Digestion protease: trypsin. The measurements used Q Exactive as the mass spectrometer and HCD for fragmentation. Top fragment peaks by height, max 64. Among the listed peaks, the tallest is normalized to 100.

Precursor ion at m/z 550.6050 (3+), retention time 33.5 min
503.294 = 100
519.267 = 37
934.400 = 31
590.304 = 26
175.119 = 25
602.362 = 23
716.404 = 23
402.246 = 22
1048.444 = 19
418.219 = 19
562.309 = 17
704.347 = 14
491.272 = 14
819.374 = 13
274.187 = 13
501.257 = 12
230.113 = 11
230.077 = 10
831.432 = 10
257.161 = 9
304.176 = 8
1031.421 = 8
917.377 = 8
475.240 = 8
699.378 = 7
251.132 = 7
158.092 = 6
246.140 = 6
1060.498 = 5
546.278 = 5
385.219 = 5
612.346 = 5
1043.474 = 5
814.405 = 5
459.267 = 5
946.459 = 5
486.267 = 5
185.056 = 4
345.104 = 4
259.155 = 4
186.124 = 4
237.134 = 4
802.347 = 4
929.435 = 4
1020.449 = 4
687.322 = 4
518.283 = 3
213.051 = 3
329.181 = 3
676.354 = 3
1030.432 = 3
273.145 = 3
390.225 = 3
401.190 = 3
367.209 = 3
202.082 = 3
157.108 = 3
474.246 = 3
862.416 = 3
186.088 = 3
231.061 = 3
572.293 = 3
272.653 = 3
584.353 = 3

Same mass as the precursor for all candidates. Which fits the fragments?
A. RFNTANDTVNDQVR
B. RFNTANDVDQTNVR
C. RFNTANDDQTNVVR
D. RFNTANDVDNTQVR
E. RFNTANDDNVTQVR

E, that is, RFNTANDDNVTQVR. Matching the b and y ions to the spectrum gives 12 for A, 11 for B, 13 for C, 13 for D and 17 for E.

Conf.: 99%
Fragment assignments:
- 157.11: y(1)-H2O
- 158.09: y(1)-NH3
- 175.12: y(1)
- 186.09: internal AN
- 202.08: internal ND-CO
- 230.08: internal ND
- 230.11: internal TQ
- 231.06: internal DD
- 251.13: b(4)-H2O++
- 257.16: y(2)-NH3
- 274.19: y(2)
- 304.18: b(2)
- 329.18: internal VTQ
- 345.10: internal NDD
- 385.22: y(3)-NH3
- 390.23: a(3)
- 401.19: b(3)-NH3
- 402.25: y(3)
- 418.22: b(3)
- 486.27: y(4)-NH3
- 491.27: a(4)
- 501.26: b(4)-H2O
- 503.29: y(4)
- 519.27: b(4)
- 562.31: a(5)
- 572.29: b(5)-H2O
- 584.35: y(5)-H2O
- 590.30: b(5)
- 602.36: y(5)
- 676.35: a(6)
- 687.32: b(6)-NH3
- 699.38: y(6)-NH3
- 704.35: b(6)
- 716.40: y(6)
- 802.35: b(7)-NH3
- 814.41: y(7)-NH3
- 819.37: b(7)
- 831.43: y(7)
- 917.38: b(8)-NH3
- 929.44: y(8)-NH3
- 934.40: b(8)
- 946.46: y(8)
- 1020.45: a(9)
- 1030.43: b(9)-H2O
- 1031.42: b(9)-NH3
- 1043.47: y(9)-NH3
- 1048.44: b(9)
- 1060.50: y(9)